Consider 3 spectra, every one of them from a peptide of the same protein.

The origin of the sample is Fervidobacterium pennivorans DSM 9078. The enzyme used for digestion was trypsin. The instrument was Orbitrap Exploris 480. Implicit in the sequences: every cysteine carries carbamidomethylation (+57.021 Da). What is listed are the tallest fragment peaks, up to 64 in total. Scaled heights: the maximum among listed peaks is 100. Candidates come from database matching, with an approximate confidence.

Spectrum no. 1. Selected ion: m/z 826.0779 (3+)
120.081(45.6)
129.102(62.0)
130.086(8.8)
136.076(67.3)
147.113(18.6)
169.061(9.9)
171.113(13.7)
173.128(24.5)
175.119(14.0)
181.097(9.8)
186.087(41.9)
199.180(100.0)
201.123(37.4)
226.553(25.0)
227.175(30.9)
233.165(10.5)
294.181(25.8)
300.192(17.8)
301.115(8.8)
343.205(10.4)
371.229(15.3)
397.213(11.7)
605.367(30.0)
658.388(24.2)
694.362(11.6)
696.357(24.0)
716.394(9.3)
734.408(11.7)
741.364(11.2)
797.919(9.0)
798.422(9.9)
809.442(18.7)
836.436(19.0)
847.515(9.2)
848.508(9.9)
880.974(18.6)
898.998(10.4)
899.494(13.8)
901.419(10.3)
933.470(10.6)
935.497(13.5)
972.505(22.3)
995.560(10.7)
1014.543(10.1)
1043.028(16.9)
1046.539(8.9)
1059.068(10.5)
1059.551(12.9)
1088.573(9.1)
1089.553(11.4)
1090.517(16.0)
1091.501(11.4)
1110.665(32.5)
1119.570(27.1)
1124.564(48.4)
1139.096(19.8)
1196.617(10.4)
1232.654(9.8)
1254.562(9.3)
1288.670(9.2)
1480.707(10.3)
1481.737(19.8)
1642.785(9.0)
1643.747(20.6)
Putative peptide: ANLDTEKEPM[+15.9949]VLFYLGEISYK (confidence 99%)
Assigned peaks: [(120.081, "immonium F"), (129.102, "y1-H2O"), (130.086, "y1-NH3"), (136.076, "immonium Y"), (147.113, "y1"), (169.061, "b2-NH3"), (186.087, "b2"), (397.213, "y3"), (696.357, "y6"), (809.442, "y7"), (901.419, "b8"), (972.505, "y8"), (1119.570, "y9"), (1232.654, "y10")]

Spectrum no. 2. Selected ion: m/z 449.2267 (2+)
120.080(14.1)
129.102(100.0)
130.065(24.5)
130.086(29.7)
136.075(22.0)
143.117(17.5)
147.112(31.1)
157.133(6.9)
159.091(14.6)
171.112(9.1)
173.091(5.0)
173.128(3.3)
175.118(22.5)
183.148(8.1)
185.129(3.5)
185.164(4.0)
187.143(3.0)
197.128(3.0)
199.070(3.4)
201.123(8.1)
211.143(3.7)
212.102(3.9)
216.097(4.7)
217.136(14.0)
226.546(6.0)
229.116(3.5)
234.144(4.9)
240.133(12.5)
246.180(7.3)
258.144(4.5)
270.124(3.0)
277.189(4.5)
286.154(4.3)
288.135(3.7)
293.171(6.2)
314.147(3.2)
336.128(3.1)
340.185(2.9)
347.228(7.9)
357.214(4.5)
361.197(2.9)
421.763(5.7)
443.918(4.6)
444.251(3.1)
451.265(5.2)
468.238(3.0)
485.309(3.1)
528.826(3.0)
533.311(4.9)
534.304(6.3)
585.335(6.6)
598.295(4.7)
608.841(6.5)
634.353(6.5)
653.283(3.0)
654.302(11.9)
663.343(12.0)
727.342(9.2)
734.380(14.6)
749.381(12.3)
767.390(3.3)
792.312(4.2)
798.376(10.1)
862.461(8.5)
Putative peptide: VAEM[+15.9949]YLR (confidence 99%)
Assigned peaks: [(136.075, "immonium Y"), (143.117, "a2"), (171.112, "b2"), (175.118, "y1"), (451.265, "y3"), (534.304, "y4-CH4SO"), (598.295, "y4"), (663.343, "y5-CH4SO"), (727.342, "y5"), (734.380, "y6-CH4SO"), (798.376, "y6")]

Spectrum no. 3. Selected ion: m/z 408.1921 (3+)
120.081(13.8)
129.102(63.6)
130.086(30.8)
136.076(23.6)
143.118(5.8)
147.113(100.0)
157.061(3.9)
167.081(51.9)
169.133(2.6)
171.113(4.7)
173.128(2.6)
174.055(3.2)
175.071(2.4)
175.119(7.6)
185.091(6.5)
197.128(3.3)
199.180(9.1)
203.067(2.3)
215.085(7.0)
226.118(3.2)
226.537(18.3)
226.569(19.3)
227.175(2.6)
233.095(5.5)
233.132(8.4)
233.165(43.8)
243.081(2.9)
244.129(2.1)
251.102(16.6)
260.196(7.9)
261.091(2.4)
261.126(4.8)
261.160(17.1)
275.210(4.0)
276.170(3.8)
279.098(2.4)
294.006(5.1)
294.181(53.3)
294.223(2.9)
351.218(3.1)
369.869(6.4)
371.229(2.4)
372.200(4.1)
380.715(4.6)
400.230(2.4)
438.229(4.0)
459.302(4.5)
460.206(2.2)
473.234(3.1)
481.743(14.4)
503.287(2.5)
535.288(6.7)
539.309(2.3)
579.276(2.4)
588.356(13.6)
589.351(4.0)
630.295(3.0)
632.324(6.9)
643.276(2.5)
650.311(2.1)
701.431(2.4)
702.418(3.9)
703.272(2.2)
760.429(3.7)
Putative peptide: EMSDKENELK (confidence 99%)
Assigned peaks: [(129.102, "y1-H2O"), (130.086, "y1-NH3"), (147.113, "y1"), (233.095, "a2"), (243.081, "b2-H2O"), (260.196, "y2"), (261.091, "b2"), (371.229, "y3-H2O"), (372.200, "y6-NH3 2+"), (380.715, "y6 2+"), (438.229, "y7 2+"), (460.206, "internal SDKE"), (473.234, "y8-NH3 2+"), (481.743, "y8 2+"), (503.287, "y4"), (632.324, "y5"), (703.272, "b6-NH3"), (760.429, "y6")]

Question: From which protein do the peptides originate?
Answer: DUF2225 domain-containing protein (Ferpe_2042, H9UEZ6).

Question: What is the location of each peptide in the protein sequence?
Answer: VAEMYLR (125-131), EMSDKENELK (138-147), ANLDTEKEPMVLFYLGEISYK (163-183).

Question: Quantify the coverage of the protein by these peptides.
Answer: They cover 38 of 224 residues (17%).